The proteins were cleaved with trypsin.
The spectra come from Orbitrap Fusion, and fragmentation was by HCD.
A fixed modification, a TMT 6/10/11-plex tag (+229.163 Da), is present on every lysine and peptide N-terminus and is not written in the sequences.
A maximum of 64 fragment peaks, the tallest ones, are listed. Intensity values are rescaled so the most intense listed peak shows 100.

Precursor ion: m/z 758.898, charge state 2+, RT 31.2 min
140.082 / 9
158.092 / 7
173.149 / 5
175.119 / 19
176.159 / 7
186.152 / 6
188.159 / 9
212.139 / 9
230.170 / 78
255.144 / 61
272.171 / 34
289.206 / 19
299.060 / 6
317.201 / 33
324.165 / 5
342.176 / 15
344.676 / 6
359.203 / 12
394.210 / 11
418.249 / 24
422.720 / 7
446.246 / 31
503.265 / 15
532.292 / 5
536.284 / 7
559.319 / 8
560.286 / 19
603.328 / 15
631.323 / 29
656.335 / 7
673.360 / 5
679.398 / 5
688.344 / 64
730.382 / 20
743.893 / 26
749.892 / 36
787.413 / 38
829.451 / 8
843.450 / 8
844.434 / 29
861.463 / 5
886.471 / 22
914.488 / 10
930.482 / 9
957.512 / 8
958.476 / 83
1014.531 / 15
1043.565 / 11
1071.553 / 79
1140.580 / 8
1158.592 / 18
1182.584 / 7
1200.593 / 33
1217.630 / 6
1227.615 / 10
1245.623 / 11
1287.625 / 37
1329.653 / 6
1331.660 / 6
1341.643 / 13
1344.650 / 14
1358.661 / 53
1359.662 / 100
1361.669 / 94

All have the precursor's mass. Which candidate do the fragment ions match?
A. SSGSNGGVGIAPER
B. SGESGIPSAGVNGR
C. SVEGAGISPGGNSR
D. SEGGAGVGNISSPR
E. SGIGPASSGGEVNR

The answer is D. Totals of matched b and y ions: 3 for A, 5 for B, 9 for C, 24 for D and 5 for E.

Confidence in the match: 0.99
Fragment ions: 158.09: y1-NH3 | 175.12: y1 | 230.17: cleaved tag | 255.14: y2-NH3 | 272.17: y2 | 289.21: a1 | 317.20: b1 | 342.18: y3-NH3 | 359.20: y3 | 418.25: a2 | 446.25: b2 | 503.27: b3 | 532.29: a4 | 536.28: y12 2+ | 559.32: y5 | 560.29: b4 | 603.33: a5 | 631.32: b5 | 656.34: y6-NH3 | 673.36: y6 | 688.34: b6 | 730.38: y7 | 749.89: precursor-H2O 2+ | 787.41: b7 | 829.45: y8 | 844.43: b8 | 886.47: y9 | 930.48: a9 | 957.51: y10 | 958.48: b9 | 1014.53: y11 | 1043.57: a10 | 1071.55: b10 | 1140.58: b11-H2O | 1158.59: b11 | 1182.58: y13-H2O | 1200.59: y13 | 1217.63: a12 | 1227.62: b12-H2O | 1245.62: b12